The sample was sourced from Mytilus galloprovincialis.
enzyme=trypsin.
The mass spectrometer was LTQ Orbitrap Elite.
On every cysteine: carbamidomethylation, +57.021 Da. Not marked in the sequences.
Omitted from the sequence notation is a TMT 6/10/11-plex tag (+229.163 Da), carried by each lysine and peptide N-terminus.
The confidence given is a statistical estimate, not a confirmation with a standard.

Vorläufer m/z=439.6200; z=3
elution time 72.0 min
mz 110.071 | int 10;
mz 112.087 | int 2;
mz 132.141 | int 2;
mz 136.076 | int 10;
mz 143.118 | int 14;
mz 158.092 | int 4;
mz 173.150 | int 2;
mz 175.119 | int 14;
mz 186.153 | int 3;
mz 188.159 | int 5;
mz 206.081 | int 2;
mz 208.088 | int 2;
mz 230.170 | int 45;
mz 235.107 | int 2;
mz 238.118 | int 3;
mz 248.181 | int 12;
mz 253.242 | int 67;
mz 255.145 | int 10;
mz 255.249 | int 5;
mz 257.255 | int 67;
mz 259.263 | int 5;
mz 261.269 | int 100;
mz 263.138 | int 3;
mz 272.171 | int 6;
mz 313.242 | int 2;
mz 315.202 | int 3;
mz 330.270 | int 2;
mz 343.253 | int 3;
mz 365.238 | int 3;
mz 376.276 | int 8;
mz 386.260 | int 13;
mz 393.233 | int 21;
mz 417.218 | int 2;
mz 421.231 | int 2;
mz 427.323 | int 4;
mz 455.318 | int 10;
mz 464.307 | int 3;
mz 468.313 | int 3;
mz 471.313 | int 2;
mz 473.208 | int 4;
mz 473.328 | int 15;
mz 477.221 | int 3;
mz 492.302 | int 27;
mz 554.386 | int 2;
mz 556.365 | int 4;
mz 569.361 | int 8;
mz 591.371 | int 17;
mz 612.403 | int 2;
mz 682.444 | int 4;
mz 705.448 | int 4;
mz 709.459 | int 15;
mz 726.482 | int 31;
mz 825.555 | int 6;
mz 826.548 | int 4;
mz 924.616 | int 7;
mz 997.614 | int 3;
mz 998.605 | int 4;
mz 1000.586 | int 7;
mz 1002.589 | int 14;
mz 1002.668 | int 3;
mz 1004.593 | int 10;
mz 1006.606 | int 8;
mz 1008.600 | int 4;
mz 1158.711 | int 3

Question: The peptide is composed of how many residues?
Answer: Length: 7 residues.

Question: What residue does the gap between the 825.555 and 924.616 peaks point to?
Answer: Gap 99.061: valine (V), residue mass 99.068.

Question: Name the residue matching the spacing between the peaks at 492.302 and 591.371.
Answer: The interval measures 99.069 and matches valine (V), residue mass 99.068.

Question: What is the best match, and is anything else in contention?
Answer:
1. YVVPKPR [0.99]

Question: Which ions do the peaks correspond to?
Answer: imm(R-17) 112.087; imm(Y) 136.076; y1-17 158.092; y1 175.119; whole tag 230.170; y2-17 255.145; y2 272.171; a1 365.238; b1 393.233; a2 464.307; b2 492.302; int. VPK 554.386; b3 591.371; y3-17 612.403; y4-17 709.459; y4 726.482; y5 825.555; y6 924.616

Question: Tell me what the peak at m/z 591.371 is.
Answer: What appears at m/z 591.371 is b3, namely the first 3 residues (YVV), charge 1+.

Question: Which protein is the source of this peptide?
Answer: Solute carrier family 25 (Mitochondrial phosphate transporter), member 3 (MGAL_10B006256, A0A8B6FIW7), residues 274 to 280.